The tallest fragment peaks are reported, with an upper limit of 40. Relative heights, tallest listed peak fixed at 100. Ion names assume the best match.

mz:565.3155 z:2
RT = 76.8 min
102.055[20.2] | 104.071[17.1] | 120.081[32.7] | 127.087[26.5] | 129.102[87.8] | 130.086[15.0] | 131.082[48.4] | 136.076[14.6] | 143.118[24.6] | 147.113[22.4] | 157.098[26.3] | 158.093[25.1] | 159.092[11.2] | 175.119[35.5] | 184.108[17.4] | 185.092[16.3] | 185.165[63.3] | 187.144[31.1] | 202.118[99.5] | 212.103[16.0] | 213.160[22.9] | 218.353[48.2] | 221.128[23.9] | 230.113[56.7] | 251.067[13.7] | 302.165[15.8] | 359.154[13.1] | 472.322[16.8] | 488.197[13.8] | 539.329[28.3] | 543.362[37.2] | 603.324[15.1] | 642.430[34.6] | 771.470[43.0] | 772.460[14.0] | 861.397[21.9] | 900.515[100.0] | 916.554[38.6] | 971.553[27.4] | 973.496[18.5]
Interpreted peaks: {"102.055": "immonium E", "131.082": "a1", "158.093": "y1-NH3", "175.119": "y1", "202.118": "a2", "212.103": "b2-H2O", "230.113": "b2", "359.154": "b3", "472.322": "y4", "488.197": "b4", "543.362": "y5", "642.430": "y6", "771.470": "y7", "900.515": "y8", "971.553": "y9"}
First choice: [Carbamidomethyl]-TAEEVAALIR [highly likely]
Modifications: carbamidomethylation on the N-terminus | Calculated mass: 1128.6139 Da | Precursor mass error: +2.3 ppm | Share of listed intensity explained: 47% | Bond coverage: 7 of 9 | Measured neutral mass: 1128.616 Da | Stretches of unproven order: A7-I9

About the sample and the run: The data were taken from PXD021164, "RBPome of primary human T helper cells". In terms of species, the sample is from Homo sapiens. Sample details: material: CD4+ T helper cells (TH0 culture); treatment: UV crosslinking; extract: oligo-dT RNA interactome capture eluate, RNase treated. The digestion used trypsin. Precursors were fragmented using HCD; instrument: Q Exactive HF.